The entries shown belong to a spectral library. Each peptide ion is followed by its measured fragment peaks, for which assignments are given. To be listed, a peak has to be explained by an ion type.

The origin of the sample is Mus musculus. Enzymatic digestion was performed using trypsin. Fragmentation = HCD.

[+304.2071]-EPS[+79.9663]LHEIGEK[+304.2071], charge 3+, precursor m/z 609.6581
    (110.072, 72%) <Imm-H>
    (239.114, 4%) <int(HE-CO)>
    (267.109, 10%) <int(HE)>
    (305.215, 18%) <intact tag>
    (380.194, 4%) <int(LHE)>
    (406.263, 6%) <a1>
    (425.742, 81%) <b5-H3PO4 2+>
    (434.258, 62%) <b1>
    (451.321, 50%) <y1>
    (490.263, 73%) <b6-H3PO4 2+>
    (508.790, 9%) <y6 2+>
    (539.252, 4%) <b6 2+>
    (546.805, 6%) <b7-H3PO4 2+>
    (575.316, 6%) <b8-H3PO4 2+>
    (576.999, 16%) <prec-H3PO4 3+>
    (580.364, 17%) <y2>
    (600.333, 16%) <b3-H3PO4>
    (637.385, 98%) <y3>
    (648.369, 8%) <y9-H3PO4 2+>
    (713.417, 100%) <b4-H3PO4>
    (750.470, 58%) <y4>
    (850.477, 6%) <b5-H3PO4>
    (861.503, 8%) <y5-H2O>
    (879.513, 28%) <y5>
    (979.519, 5%) <b6-H3PO4>
    (1016.573, 5%) <y6>
Reliability: 99%

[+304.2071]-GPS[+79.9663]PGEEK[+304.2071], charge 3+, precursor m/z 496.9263
    (155.082, 5%) <int(PG)>
    (226.164, 6%) <y1 2+>
    (281.681, 12%) <y2-H2O 2+>
    (284.125, 6%) <int(PGE)>
    (305.215, 20%) <intact tag>
    (334.242, 4%) <a1>
    (362.237, 100%) <b1>
    (432.245, 5%) <y5 2+>
    (451.321, 99%) <y1>
    (528.312, 74%) <b3-H3PO4>
    (562.354, 20%) <y2-H2O>
    (580.364, 84%) <y2>
    (625.365, 4%) <b4-H3PO4>
    (626.289, 4%) <b3>
    (682.386, 36%) <b5-H3PO4>
    (691.397, 8%) <y3-H2O>
    (709.407, 20%) <y3>
    (748.418, 20%) <y4-H2O>
    (766.429, 45%) <y4>
    (780.364, 3%) <b5>
    (811.429, 13%) <b6-H3PO4>
Reliability: 99%

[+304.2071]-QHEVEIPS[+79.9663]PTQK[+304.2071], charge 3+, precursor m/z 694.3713
    (110.072, 7%) <Imm-H>
    (265.059, 11%) <int(PS[+79.9663])>
    (285.671, 24%) <b2 2+>
    (305.215, 10%) <intact tag>
    (350.192, 89%) <b3 2+>
    (389.244, 10%) <y4 2+>
    (399.726, 42%) <b4 2+>
    (405.279, 4%) <a1>
    (423.755, 13%) <y5-H3PO4 2+>
    (433.274, 34%) <b1>
    (451.321, 69%) <y1>
    (455.242, 4%) <b5-H2O 2+>
    (464.248, 82%) <b5 2+>
    (472.282, 16%) <y6-H3PO4 2+>
    (520.790, 5%) <b6 2+>
    (521.270, 12%) <y6 2+>
    (542.339, 6%) <a2>
    (561.370, 4%) <y2-H2O>
    (562.354, 17%) <y2-NH3>
    (570.333, 26%) <b2>
    (579.380, 42%) <y2>
    (663.402, 4%) <y3-NH3>
    (671.382, 7%) <a3>
    (680.428, 35%) <y3>
    (699.376, 38%) <b3>
    (770.450, 5%) <a4>
    (777.481, 28%) <y4>
    (798.445, 25%) <b4>
    (846.502, 9%) <y5-H3PO4>
    (899.493, 12%) <a5>
    (927.488, 100%) <b5>
    (943.555, 20%) <y6-H3PO4>
    (1012.577, 11%) <a6>
    (1040.572, 32%) <b6>
Reliability: 99%